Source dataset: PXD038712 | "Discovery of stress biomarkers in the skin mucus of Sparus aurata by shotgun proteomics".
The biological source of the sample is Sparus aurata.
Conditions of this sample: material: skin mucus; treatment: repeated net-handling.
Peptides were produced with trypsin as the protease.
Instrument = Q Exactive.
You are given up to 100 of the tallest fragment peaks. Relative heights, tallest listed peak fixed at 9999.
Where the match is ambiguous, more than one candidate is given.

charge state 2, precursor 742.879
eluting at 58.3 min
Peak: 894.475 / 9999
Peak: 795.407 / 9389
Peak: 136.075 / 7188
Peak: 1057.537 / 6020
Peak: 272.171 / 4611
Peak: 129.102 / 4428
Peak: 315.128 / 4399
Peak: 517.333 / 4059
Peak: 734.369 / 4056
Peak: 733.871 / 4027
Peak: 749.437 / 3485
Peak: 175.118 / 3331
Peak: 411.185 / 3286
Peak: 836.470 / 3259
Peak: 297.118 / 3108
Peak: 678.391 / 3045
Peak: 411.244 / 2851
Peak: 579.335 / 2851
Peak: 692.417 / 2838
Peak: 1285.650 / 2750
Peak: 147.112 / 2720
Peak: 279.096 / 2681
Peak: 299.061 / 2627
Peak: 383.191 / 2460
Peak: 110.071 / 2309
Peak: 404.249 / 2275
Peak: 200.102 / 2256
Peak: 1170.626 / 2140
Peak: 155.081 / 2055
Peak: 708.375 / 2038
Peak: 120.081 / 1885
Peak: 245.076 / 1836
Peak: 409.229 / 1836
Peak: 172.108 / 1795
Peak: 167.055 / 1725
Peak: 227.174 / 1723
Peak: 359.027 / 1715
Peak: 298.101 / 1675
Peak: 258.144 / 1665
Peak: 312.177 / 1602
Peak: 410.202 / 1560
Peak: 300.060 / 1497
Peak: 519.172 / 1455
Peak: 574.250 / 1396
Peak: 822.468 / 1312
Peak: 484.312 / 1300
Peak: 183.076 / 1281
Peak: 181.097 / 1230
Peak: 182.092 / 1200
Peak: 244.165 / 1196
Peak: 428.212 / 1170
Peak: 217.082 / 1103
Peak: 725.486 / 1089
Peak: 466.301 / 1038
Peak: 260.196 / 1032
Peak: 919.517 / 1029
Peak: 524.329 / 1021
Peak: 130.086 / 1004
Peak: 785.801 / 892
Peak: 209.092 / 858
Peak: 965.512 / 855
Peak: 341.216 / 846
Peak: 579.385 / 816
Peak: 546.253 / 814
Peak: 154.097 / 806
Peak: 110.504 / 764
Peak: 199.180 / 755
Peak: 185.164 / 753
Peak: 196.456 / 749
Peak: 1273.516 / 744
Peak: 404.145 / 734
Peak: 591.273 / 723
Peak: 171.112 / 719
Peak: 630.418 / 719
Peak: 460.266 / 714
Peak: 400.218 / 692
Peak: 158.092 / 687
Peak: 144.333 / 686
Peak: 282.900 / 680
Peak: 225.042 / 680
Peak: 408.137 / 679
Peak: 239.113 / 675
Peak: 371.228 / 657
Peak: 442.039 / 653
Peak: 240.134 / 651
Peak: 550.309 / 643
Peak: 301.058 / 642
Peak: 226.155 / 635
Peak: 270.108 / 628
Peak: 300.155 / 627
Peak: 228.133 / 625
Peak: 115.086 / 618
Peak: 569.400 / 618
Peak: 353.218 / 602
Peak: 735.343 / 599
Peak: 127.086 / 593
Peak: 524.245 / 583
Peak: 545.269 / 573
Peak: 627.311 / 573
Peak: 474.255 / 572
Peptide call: QADLYVSEGLHPR
Chance of being right: 0.99
Mods: none | Theoretical neutral mass: 1483.7419 Da | Bond coverage: 10 of 12 | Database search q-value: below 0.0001 | Protein: Chaperonin containing TCP1, subunit 6A (zeta 1) (CCT6B, A0A671X5C7) | Taxon: Sparus aurata | Neutral mass: 1483.743 Da | Residues whose order the peaks leave open: Q1-A2, G9-L10
Assignments:
y8+	894.475
y7+	795.407
immonium Y	136.075
y9+	1057.537
y2+	272.171
b3+	315.128
p-NH3++	734.369
p-H2O++	733.871
y1+	175.118
b4-NH3+	411.185
b3-H2O+	297.118
y5+	579.335
y11+	1285.650
immonium H	110.071
b2+	200.102
y10+	1170.626
y6+	708.375
y3+	409.229
a2+	172.108
b3-NH3+	298.101
b4-H2O+	410.202
b5-NH3+	574.250
b2-NH3+	183.076
b2-H2O+	182.092
b4+	428.212
SE internal	217.082
b5+	591.273
GL internal	171.112
a4+	400.218
y1-NH3+	158.092
ADL internal	300.155